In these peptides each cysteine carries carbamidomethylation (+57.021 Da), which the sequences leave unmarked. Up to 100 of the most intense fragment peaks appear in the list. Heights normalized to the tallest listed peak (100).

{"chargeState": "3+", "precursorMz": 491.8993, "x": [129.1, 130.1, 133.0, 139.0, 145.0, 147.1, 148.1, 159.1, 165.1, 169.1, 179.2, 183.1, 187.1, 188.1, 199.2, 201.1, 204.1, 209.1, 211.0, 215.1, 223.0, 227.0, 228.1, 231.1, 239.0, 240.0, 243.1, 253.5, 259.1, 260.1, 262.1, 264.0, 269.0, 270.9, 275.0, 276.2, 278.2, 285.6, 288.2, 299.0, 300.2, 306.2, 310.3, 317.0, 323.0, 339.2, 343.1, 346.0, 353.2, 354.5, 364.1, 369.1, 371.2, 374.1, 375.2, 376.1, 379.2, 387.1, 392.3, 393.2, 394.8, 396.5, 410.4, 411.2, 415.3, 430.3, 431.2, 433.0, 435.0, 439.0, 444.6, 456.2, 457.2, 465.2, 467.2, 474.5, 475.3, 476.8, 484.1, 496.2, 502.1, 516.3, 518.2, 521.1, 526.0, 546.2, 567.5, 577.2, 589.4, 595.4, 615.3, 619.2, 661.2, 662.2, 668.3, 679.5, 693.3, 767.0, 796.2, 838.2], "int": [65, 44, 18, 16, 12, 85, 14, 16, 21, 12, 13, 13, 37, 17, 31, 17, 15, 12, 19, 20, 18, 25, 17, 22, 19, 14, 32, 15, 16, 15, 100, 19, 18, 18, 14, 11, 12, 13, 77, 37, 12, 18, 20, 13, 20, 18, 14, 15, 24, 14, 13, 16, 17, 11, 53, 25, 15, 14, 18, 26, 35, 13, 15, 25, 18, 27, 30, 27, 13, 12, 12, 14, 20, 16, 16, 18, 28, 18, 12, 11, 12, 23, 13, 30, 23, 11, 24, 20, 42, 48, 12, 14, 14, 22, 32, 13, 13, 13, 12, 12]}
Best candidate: EPTSGFAEQPGPEK (very high, 99%)
Chemical formula: C64H96N16O24
Mass error: -1.5 ppm
Neutral mass: 1472.676 Da
Interpreted peaks:
- 129.1: y1-H2O
- 147.1: y1
- 187.1: y3(2+)
- 199.2: a2
- 227.0: b2
- 410.4: b8(2+)
- 415.3: b4
- 430.3: y4
- 474.5: b9(2+)
- 619.2: b6

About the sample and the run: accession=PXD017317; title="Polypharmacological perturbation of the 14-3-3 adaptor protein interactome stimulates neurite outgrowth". The specimen is from Rattus norvegicus. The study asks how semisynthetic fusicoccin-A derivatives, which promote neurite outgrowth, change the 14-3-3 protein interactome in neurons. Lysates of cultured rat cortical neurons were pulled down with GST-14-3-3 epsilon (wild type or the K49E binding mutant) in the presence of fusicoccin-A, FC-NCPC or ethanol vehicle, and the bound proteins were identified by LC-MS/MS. The sample: material: cortical neuron lysate; time: 7 days in vitro; extract: GST-14-3-3 epsilon pull-down. The proteins underwent trypsin digestion. The instrument in this experiment was Orbitrap Fusion. Fragment masses are of low resolution, good to about 0.5 m/z.